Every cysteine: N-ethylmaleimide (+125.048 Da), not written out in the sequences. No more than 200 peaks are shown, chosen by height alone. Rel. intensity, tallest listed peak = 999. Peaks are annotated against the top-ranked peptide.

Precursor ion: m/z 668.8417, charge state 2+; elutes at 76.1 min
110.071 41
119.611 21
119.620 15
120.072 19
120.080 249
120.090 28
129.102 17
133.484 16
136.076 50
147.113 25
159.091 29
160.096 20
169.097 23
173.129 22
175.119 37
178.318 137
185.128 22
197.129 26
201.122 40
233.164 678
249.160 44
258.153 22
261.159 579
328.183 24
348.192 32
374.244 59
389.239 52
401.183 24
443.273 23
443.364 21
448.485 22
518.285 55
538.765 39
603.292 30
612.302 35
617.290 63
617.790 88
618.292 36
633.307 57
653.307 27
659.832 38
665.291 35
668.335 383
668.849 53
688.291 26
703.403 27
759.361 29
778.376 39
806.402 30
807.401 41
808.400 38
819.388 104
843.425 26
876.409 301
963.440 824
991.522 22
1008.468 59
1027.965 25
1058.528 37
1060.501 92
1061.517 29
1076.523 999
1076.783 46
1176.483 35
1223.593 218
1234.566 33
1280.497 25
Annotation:
imm F	120.080
y1-H2O	129.102
y1	147.113
imm W	159.091
LS-CO internal	173.129
LS internal	201.122
a2	233.164
b2	261.159
FLS internal	348.192
b3	374.244
y3	389.239
y4	518.285
y9²⁺	538.765
y10-H2O²⁺	603.292
y10²⁺	612.302
y5	633.307
prec-H2O²⁺	659.832
y7	876.409
y8	963.440
y9	1076.523
y10	1223.593
Likeliest peptide: IFLSGWDELEK
Probability: 0.99
Elemental formula: C63H93N13O19
Monoisotopic mass: 1335.6711 Da
Mass error: -1.7 ppm
Matched intensity: 68%
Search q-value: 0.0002
Neutral mass: 1335.669 Da

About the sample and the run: The study covers Yarrowia lipolytica and Rhodotorula toruloides. Experimental condition: strain: IFO0880; material: cells; method: label-free data-dependent acquisition, Orbitrap Fusion Lumos. Protease for the digest: trypsin. Method used for fragmentation: HCD.